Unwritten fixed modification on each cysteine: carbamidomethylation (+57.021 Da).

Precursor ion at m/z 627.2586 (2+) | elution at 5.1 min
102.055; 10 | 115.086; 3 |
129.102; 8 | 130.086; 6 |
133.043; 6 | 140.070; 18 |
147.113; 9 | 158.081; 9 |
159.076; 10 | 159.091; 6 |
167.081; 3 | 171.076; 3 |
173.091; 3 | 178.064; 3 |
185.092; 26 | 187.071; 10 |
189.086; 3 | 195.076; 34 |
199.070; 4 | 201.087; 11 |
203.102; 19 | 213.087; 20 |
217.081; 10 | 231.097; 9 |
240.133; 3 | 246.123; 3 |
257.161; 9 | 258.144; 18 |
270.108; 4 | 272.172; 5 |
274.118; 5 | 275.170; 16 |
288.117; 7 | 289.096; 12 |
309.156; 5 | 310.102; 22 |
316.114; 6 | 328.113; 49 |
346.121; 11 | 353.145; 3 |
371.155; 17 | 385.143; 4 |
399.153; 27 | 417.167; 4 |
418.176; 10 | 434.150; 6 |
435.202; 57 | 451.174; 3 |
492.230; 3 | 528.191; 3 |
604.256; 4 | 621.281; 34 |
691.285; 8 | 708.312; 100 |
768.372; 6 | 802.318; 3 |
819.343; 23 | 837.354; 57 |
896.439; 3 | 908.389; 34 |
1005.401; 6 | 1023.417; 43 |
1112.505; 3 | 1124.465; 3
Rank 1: ETDAESWCQK (0.99)
Modified residues: only the fixed ones
Calculated monoisotopic mass: 1252.5030 Da
Explained intensity: 79%
Precursor neutral mass: 1252.503 Da
Matched peaks:
102.055	a1
129.102	y1-H2O
130.086	y1-NH3
133.043	imm C(cam)
147.113	y1
159.076	int DA-CO
159.091	imm W
173.091	int AE-CO
187.071	int DA
189.086	int TD-CO
199.070	int TD-H2O
201.087	int AE
203.102	a2
213.087	b2-H2O
217.081	int TD
231.097	b2
246.123	int SW-CO
257.161	y2-H2O
258.144	y2-NH3
270.108	int TDA-H2O
274.118	int SW
275.170	y2
288.117	int TDA
289.096	int CQ
316.114	int DAE
328.113	b3-H2O
346.121	b3
399.153	b4-H2O
418.176	y3-NH3
434.150	int SWC
435.202	y3
528.191	b5-H2O
604.256	y4-NH3
621.281	y4
691.285	y5-NH3
708.312	y5
819.343	y6-H2O
837.354	y6
908.389	y7
1005.401	y8-H2O
1023.417	y8
1124.465	y9

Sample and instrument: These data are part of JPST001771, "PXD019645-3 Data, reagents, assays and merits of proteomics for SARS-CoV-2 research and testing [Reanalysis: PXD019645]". Cell lysates digested, peptides fractionated into many fractions (possibly stable isotope labelled), analysed by LC-MS/MS on an Orbitrap Fusion Lumos; reanalysed with MaxQuant. Conditions of this sample: material: cells. Digestion: trypsin. Analysis was carried out on Orbitrap Fusion Lumos.